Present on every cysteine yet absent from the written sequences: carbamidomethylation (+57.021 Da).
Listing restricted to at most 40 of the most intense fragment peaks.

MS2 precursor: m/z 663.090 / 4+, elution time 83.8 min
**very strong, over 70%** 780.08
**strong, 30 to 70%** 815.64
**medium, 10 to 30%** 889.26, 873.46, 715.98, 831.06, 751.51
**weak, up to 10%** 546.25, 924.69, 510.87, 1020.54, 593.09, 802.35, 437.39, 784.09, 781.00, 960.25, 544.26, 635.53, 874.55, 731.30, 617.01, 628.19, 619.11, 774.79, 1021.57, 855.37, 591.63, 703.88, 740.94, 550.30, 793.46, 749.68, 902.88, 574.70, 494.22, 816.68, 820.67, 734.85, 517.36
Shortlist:
#1 SALGECLAAFAGAFPIAFLETHLDK, 90%
PTMs: only the fixed ones
Explained intensity: 79%
Interpreted peaks: 715.98 y12²⁺ | 751.51 y13²⁺ | 780.08 y14²⁺ | 815.64 y15²⁺ | 924.69 y17²⁺ | 960.25 y18²⁺ | 831.06 y23³⁺ | 731.30 b7 | 802.35 b8 | 873.46 b9 | 1020.54 b10 | 546.25 b11²⁺ | 494.22 y4-H2O | 889.26 y16²⁺ or b18-H2O²⁺ | 874.55 b9+i | 1021.57 b10+i

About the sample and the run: The study covers Mus musculus and Rattus norvegicus. Sample details: material: brain membrane fraction; treatment: affinity purification with anti-GBRG2; method: Orbitrap Elite, CID top10. Proteolysis was carried out with trypsin. Low-resolution MS/MS; allow 0.5 m/z on fragment masses.